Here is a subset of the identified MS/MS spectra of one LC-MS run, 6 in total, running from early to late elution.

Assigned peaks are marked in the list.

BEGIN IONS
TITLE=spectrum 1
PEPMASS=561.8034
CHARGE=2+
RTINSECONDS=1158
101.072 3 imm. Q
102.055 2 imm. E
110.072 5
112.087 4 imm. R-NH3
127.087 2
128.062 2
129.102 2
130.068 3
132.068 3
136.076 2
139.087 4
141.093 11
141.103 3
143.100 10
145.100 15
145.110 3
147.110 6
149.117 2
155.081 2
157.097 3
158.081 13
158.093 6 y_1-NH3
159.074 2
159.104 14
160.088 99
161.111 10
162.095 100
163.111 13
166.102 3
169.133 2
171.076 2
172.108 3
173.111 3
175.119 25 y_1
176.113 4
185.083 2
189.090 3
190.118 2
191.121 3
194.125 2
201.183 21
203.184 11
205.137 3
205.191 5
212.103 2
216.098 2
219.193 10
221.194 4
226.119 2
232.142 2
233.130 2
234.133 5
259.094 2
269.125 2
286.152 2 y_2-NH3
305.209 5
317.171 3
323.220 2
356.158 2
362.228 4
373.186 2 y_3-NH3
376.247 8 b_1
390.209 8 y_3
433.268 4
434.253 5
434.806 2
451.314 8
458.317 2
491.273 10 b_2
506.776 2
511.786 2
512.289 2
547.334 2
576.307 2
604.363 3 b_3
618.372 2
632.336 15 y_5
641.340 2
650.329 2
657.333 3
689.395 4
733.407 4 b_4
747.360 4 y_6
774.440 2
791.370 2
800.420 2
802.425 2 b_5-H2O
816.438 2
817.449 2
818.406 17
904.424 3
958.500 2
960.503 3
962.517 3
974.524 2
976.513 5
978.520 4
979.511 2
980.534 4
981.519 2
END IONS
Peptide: (itraq8)-ADLESQR [90%]

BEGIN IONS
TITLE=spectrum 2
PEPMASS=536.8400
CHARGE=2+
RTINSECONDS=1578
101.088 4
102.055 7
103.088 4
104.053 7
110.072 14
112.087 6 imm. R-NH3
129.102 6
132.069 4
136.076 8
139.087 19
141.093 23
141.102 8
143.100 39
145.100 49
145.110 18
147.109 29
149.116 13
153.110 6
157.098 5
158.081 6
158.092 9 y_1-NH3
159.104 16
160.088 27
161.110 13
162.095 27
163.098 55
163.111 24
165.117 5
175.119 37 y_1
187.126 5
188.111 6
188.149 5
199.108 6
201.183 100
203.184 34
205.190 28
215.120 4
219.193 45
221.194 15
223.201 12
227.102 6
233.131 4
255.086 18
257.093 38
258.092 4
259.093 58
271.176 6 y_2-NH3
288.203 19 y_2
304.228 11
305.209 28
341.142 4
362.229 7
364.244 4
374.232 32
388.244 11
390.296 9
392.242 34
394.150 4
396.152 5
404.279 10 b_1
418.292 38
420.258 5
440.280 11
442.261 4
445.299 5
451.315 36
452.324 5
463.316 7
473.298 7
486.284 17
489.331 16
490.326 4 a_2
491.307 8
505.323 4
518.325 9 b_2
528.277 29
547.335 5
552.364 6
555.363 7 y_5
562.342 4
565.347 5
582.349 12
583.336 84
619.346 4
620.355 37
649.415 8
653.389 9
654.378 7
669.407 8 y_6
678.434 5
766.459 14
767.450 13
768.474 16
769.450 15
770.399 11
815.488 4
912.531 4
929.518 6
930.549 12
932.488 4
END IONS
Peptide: (itraq8)-VNPAVIR [85%]

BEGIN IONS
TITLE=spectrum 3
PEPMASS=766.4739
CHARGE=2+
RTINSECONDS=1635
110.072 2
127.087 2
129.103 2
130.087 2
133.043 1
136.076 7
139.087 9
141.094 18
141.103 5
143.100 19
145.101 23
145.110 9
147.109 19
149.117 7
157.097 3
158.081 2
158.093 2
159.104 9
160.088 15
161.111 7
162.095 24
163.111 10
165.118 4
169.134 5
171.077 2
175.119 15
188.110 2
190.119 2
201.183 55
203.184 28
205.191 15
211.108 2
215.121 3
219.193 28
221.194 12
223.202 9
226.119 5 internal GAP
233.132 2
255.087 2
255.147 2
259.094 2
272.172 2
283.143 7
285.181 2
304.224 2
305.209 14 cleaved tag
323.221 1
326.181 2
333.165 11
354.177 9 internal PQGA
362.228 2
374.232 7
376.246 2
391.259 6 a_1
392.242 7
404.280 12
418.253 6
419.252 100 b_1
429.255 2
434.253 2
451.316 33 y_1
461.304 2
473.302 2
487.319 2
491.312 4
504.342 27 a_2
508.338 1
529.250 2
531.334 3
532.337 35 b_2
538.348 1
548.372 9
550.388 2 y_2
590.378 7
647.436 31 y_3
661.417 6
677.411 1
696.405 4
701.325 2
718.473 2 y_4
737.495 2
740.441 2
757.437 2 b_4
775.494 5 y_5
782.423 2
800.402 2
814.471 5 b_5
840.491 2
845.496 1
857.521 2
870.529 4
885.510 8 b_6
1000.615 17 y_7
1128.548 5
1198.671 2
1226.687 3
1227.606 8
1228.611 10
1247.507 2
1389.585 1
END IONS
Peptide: (itraq8)-NIPQGAPVK(itraq8) [99%]

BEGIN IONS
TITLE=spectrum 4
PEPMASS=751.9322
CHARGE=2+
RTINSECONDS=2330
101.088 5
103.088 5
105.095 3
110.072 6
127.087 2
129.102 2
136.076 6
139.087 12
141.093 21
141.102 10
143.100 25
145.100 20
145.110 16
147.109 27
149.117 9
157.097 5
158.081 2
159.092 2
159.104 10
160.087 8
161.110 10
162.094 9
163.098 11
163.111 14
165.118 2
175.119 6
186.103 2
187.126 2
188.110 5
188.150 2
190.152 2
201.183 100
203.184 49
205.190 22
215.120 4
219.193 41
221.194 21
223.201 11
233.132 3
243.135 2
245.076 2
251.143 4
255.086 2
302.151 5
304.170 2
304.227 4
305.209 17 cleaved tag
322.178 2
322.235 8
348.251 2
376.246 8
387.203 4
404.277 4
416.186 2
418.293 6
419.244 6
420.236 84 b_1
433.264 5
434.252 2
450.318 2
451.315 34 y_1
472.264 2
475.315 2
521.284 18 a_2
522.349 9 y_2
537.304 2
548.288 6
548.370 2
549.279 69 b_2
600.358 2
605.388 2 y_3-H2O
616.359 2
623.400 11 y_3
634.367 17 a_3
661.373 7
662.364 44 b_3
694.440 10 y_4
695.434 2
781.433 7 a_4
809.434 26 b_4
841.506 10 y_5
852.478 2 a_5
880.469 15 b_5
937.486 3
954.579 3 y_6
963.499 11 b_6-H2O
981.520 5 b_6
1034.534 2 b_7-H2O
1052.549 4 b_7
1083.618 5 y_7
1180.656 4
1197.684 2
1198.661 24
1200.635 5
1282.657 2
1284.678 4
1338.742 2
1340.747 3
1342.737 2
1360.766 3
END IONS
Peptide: (itraq8)-DEIFATAK(itraq8) [99%]

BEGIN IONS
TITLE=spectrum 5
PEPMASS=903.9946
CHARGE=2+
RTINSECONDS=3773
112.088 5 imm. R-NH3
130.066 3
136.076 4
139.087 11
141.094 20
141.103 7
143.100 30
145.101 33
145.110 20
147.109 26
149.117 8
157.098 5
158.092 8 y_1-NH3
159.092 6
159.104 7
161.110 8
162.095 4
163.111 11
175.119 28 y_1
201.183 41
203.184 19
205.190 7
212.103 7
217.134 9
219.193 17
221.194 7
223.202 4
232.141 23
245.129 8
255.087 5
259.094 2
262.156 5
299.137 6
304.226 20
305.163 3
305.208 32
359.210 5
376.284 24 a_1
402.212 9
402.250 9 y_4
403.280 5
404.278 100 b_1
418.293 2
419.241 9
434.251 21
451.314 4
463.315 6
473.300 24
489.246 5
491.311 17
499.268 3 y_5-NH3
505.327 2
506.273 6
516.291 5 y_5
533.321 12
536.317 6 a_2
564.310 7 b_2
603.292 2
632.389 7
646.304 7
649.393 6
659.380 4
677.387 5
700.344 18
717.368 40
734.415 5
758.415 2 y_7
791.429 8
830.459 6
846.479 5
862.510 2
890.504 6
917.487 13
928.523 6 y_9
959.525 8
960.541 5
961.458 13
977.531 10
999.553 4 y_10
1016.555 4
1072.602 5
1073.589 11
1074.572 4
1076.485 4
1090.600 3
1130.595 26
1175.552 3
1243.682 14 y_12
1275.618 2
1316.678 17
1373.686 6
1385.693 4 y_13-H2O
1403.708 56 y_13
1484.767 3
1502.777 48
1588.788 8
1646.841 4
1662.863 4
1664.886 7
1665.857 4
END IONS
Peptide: (itraq8)-VC(cam)PFAGILENGAVR [99%]

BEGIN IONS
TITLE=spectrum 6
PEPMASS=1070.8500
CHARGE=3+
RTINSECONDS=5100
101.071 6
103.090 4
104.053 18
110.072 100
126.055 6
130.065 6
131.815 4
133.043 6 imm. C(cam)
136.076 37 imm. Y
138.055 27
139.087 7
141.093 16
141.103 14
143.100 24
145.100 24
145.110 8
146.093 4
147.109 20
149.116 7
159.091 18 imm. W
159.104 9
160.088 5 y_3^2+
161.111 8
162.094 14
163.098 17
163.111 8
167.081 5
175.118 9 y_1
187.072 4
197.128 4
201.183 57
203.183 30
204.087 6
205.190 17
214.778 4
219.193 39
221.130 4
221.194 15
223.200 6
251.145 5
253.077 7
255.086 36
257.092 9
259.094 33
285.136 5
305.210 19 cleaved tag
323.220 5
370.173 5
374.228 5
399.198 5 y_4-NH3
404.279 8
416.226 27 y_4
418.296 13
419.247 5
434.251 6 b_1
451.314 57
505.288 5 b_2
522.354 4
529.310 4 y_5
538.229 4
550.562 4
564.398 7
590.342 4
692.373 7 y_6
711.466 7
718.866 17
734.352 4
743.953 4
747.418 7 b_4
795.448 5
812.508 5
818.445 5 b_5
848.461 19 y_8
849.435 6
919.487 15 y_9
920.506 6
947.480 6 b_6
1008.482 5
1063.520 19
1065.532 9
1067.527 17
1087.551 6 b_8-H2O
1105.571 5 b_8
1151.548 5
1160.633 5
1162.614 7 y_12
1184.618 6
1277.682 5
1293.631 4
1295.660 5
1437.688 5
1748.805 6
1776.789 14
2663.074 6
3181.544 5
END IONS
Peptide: (itraq8)-EALEAESAWC(cam)YLYGTGSVAGVYLPGSR [90%]

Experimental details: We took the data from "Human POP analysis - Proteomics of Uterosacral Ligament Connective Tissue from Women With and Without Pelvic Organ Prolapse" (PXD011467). Source species: Homo sapiens. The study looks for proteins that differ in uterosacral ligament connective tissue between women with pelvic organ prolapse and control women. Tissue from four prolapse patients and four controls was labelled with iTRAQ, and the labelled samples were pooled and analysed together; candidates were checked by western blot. Recorded for this sample: material: uterosacral ligament connective tissue. Digestion: trypsin. The mass spectrometer used for acquisition was Q Exactive.